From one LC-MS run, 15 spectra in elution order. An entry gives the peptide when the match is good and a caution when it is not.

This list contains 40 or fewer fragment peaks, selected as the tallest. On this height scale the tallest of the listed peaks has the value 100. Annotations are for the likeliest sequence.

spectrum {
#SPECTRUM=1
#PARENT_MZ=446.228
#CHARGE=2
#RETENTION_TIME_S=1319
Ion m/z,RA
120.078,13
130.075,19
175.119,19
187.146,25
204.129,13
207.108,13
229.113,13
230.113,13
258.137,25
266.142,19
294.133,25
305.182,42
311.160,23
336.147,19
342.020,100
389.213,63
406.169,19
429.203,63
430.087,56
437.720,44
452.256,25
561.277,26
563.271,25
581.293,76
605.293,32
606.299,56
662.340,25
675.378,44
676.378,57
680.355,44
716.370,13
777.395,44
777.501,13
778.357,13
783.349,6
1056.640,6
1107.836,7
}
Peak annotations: 581.293 is y5 | 389.213 is y7²⁺ | 680.355 is y6 | 777.395 is y7 | 437.720 is p-NH3²⁺ | 305.182 is y3 | 563.271 is y5-H2O | 662.340 is y6-H2O | 452.256 is y4 | 311.160 is b3 | 204.129 is y2
Peptide matches:
1. NPVEFTGK	fairly high
Intensity explained: 37% | Bond coverage: 6 of 7 | Residues whose order the peaks leave open: G7-K8

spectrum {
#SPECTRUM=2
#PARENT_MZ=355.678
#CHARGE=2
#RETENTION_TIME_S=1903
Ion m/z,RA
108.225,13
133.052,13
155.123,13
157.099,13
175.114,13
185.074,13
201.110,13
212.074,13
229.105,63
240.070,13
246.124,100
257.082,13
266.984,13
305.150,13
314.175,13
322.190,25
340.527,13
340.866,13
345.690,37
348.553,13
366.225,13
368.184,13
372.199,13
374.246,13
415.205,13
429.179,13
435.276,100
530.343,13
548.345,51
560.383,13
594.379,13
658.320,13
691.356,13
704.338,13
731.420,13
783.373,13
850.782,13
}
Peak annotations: no assignments
Peptide matches: unassigned

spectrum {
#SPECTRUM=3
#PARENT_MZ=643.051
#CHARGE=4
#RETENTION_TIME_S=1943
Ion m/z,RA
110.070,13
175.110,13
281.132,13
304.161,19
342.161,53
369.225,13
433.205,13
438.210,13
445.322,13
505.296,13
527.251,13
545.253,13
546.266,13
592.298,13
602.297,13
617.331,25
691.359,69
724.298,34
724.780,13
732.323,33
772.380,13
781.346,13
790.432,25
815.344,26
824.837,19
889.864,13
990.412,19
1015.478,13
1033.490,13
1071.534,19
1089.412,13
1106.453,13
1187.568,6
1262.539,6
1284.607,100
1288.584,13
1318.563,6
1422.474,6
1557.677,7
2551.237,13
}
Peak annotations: no assignments
Peptide matches: unassigned

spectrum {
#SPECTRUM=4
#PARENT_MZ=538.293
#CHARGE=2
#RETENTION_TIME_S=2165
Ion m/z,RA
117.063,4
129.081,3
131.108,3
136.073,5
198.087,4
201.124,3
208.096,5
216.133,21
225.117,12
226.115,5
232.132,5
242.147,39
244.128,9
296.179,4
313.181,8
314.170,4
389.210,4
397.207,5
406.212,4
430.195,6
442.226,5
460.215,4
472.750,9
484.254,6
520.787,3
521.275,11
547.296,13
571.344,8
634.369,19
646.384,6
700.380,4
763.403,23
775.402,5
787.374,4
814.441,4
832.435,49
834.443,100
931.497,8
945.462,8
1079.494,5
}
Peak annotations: 834.443 is y7 | 242.147 is b2 | 763.403 is y6 | 634.369 is y5 | 225.117 is b2-NH3 | 521.275 is y4 | 472.750 is y8-H2O²⁺ | 313.181 is b3 | 945.462 is y8-NH3 | 442.226 is b4 | 389.210 is internal-IFQ | 314.170 is internal-AEI
Peptide matches:
1. LQAEIFQAR	medium

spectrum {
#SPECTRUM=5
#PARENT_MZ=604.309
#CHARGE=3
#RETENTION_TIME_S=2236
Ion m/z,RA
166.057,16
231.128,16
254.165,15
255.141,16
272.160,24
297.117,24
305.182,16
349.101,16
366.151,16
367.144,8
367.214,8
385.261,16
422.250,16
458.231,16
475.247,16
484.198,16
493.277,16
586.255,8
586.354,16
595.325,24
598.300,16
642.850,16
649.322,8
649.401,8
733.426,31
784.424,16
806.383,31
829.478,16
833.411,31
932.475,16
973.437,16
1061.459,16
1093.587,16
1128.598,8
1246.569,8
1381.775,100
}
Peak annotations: 1381.775 is y12 | 833.411 is b8-H2O | 733.426 is y6 | 297.117 is b3-H2O | 255.141 is y2-NH3 | 385.261 is y3 | 422.250 is internal-PRPA | 586.354 is y5 | 598.300 is p-H2O³⁺ | 642.850 is y11²⁺ | 784.424 is y14²⁺ | 932.475 is b9-H2O | 1061.459 is b10-NH3 | 254.165 is y2-H2O | 367.214 is y6²⁺ | 1128.598 is y10
Peptide matches:
1. ENADPRPAVQFSNLPR	fairly high
Intensity explained: 54% | Bond coverage: 7 of 15 | Residues whose order the peaks leave open: E1-N2, A3-D4, P7-Q10, S12-N13, L14-R16

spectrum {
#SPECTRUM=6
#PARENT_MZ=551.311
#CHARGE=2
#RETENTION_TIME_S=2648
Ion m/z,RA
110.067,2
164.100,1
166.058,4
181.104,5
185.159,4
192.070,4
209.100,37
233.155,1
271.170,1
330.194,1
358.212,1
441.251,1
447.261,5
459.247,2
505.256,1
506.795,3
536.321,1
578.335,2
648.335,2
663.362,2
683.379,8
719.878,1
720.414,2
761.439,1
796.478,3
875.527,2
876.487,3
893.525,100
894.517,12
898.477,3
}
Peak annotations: 893.525 is y7 | 209.100 is b2 | 894.517 is y7+i | 683.379 is y5 | 447.261 is y7²⁺ | 181.104 is a2 | 506.795 is y8-H2O²⁺ | 796.478 is y6 | 876.487 is y7-NH3 | 875.527 is y7-H2O | 271.170 is y2-NH3 | 536.321 is y4 | 358.212 is internal-PLF
Peptide matches:
1. AHPLFTFLR	high
Intensity explained: 84% | Bond coverage: 4 of 8 | Residues whose order the peaks leave open: A1-H2, T6-R9

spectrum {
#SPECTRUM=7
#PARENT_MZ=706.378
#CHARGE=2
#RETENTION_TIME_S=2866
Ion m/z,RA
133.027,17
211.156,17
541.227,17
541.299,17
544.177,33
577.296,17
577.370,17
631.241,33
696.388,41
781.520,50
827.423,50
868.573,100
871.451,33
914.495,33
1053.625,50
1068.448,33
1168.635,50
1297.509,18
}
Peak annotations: 868.573 is y8 | 781.520 is y7 | 1053.625 is y10 | 1168.635 is y11 | 544.177 is b5 | 631.241 is b6
Peptide matches:
1. NEDGQSPLLLAVR	fairly high
Intensity explained: 51% | Bond coverage: 4 of 12 | Residues whose order the peaks leave open: N1-E2, G4-Q5, P7-R13

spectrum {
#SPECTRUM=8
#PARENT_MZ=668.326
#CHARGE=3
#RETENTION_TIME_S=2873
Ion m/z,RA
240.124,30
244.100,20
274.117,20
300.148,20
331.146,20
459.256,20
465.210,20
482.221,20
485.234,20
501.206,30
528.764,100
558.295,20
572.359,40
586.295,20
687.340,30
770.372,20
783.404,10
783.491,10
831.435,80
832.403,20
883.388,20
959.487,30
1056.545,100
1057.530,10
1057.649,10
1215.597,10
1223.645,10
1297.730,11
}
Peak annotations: 1056.545 is y11 | 528.764 is y11²⁺ | 831.435 is y8 | 572.359 is y5 | 959.487 is y10 | 274.117 is b2 | 331.146 is b3 | 459.256 is y4 | 586.295 is b6
Peptide matches:
1. C(cam)IGAIAMTEPGAGSDLQGVR	fairly high
Intensity explained: 56% | Bond coverage: 8 of 19 | Residues whose order the peaks leave open: C1-I2, A4-A6, M7-E9, G11-A12, G13-D15, Q17-R20

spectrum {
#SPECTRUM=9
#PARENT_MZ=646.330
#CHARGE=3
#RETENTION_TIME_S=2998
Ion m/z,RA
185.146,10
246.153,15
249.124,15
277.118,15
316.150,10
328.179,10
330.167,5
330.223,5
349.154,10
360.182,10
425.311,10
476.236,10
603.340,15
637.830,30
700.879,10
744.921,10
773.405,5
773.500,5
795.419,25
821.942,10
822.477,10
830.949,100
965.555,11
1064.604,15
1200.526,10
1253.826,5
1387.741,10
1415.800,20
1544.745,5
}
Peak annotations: 830.949 is y15²⁺ | 637.830 is y11²⁺ | 795.419 is y14²⁺ | 246.153 is y2 | 249.124 is a2 | 277.118 is b2 | 821.942 is y15-H2O²⁺ | 1387.741 is y12 | 1544.745 is b14-H2O
Peptide matches:
1. FEATTLGPALREEFEAR	fairly high
Intensity explained: 53% | Bond coverage: 5 of 16 | Residues whose order the peaks leave open: F1-E2, G7-E15, A16-R17

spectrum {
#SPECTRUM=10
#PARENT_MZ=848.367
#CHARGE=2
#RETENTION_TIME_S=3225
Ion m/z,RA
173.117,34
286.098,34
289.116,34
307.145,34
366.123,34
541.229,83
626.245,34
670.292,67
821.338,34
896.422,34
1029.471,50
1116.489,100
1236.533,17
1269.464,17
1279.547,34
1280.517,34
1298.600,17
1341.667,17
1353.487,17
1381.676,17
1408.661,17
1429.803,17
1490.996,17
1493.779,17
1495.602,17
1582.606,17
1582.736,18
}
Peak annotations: 1116.489 is y9 | 541.229 is y4 | 670.292 is y5 | 1029.471 is y8 | 307.145 is y2 | 896.422 is y7-H2O | 1279.547 is y10 | 1495.602 is y12 | 1582.606 is y13
Peptide matches:
1. ISSEYSDMIESFC(cam)K	high
Intensity explained: 51% | Bond coverage: 8 of 13 | Residues whose order the peaks leave open: S3-E4, D7-I9, S11-F12, C13-K14

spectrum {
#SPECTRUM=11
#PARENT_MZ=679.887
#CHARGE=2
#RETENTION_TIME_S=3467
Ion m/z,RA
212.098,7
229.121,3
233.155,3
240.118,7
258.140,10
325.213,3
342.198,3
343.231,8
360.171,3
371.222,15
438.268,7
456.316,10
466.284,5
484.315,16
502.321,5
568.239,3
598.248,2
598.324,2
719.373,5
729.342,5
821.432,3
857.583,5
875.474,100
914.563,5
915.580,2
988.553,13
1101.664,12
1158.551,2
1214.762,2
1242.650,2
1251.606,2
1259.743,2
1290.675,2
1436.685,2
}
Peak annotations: 875.474 is y8 | 484.315 is b5 | 371.222 is b4 | 988.553 is y9 | 1101.664 is y10 | 258.140 is b3 | 456.316 is a5 | 343.231 is a4 | 438.268 is internal-LIPN | 466.284 is b5-H2O | 1214.762 is y11
Peptide matches:
1. GSILIPNMSSVLK	fairly high
Intensity explained: 72% | Bond coverage: 4 of 12 | Residues whose order the peaks leave open: G1-S2, P6-K13

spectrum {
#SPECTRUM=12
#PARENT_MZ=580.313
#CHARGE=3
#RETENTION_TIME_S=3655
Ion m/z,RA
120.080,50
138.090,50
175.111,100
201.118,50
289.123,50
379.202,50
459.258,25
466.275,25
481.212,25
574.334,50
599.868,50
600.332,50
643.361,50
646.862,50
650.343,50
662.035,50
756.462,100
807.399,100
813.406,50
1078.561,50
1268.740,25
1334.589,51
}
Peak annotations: no assignments
Peptide matches: no peptide assigned

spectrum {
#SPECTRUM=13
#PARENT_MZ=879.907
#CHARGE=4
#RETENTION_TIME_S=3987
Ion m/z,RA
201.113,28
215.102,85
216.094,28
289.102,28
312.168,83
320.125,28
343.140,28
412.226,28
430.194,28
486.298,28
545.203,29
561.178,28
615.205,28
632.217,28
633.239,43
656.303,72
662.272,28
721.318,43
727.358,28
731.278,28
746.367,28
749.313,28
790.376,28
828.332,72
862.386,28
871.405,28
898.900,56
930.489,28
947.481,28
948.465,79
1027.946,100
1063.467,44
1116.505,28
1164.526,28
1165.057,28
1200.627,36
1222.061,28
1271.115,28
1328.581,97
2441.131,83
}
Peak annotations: 1027.946 is y18²⁺ | 1328.581 is y11 | 215.102 is b2 | 312.168 is y2 | 2441.131 is y21 | 656.303 is y5 | 828.332 is y7 | 898.900 is y15²⁺ | 721.318 is y12²⁺ | 216.094 is internal-QS | 320.125 is internal-DGF | 1116.505 is y9 | 1164.526 is y20²⁺
Peptide matches:
1. DVLSGDGFDAVIC(cam)LGNSFAHLPDC(cam)KGDQSEHR	fairly high
Intensity explained: 49% | Bond coverage: 11 of 31 | Residues whose order the peaks leave open: D1-V2, L3-V11, C13-L14, G15-S17, F18-H20, P22-D23, C24-K25, G26-D27, Q28-E30, H31-R32

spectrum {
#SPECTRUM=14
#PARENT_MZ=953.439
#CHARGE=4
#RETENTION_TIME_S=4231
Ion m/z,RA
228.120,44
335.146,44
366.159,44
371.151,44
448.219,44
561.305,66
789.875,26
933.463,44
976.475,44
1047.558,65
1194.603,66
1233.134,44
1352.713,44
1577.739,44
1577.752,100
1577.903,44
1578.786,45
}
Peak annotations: 1577.752 is y15 | 561.305 is y5 | 1194.603 is y11 | 1047.558 is y10 | 448.219 is y4 | 976.475 is y9 | 1233.134 is y23²⁺ | 1352.713 is y13
Peptide matches:
1. QAIDDDC(cam)NQTGQMTAGLLDWPQGTFASQVTLEGDK	low

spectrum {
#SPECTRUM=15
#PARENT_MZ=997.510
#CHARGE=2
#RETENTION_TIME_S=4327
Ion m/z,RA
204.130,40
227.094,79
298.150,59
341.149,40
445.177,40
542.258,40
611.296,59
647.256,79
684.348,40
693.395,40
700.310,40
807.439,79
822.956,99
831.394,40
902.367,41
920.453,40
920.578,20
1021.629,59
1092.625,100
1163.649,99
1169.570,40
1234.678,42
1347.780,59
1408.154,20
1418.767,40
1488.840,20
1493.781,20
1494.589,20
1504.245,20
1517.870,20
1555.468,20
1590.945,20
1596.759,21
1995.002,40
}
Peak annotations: 1092.625 is y11 | 822.956 is y17²⁺ | 1163.649 is y12 | 647.256 is b6 | 807.439 is y8 | 1347.780 is y14 | 1234.678 is y13 | 204.130 is y2 | 445.177 is internal-SMPE | 693.395 is y7 | 831.394 is b8 | 1169.570 is b12-H2O | 1418.767 is y15
Peptide matches:
1. MSMPEALAAATINAAYALGK	fairly high
Intensity explained: 52% | Bond coverage: 9 of 19 | Residues whose order the peaks leave open: M1-M3, P4-E5, A10-I12, A14-L18, G19-K20

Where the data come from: Enzymatic digestion was performed using trypsin.